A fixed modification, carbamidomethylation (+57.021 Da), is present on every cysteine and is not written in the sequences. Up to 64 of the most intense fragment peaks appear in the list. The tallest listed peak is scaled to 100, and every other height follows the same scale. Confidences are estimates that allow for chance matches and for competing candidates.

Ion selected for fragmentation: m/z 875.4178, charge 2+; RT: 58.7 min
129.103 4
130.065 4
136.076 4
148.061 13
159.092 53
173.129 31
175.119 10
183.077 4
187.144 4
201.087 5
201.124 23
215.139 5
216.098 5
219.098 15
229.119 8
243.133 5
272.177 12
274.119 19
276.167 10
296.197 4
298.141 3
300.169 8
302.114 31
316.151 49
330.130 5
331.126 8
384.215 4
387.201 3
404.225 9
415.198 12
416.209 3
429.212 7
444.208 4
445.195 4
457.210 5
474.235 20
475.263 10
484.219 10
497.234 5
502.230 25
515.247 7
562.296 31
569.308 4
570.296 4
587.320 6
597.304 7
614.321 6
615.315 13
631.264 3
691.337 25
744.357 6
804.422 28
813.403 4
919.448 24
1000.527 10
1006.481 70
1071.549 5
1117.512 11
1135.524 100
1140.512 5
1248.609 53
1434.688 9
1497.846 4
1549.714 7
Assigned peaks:
W immonium 159.092
a2 173.129
y1 175.119
b2 201.124
internal LE-28 215.139
internal LD 229.119
internal LE 243.133
internal WL-28 272.177
internal DW-28 274.119
y2 276.167
b3-18 298.141
internal WL 300.169
internal DW 302.114
b3 316.151
y3-17 387.201
y3 404.225
internal LDW 415.198
internal WLE 429.212
internal LESD 445.195
a4 474.235
y4 475.263
b4-18 484.219
b4 502.230
y5 562.296
a5 587.320
b5-18 597.304
b5 615.315
y6 691.337
b6 744.357
y7 804.422
y8 919.448
y9 1006.481
y10-18 1117.512
y10 1135.524
y11 1248.609
y12 1434.688
y13 1549.714
Best candidate: SLDWLESDLESAQTR
Confidence: 99%
Lower-ranked matches: none in contention
Modified residues: none | Chemical formula: C74H116N20O29 | Calculated monoisotopic mass: 1748.8217 Da | Explained intensity: 84% | Bonds covered: 13 of 14 | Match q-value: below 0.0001 | Species: Photorhabdus laumondii | Observed mass: 1748.821 Da
Probably co-isolated: SQDLAVQAEESFVEAE, 2+, precursor 876.40. Ions: y1 148.061, b2 216.098, y2 219.098, b3 331.126, b4 444.208, b5 515.247, b6 614.321, b8 813.403

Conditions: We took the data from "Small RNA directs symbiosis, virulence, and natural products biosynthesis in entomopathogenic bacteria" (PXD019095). The material is from Photorhabdus laumondii. Protein digestion was performed with trypsin. Instrument of acquisition: Q Exactive.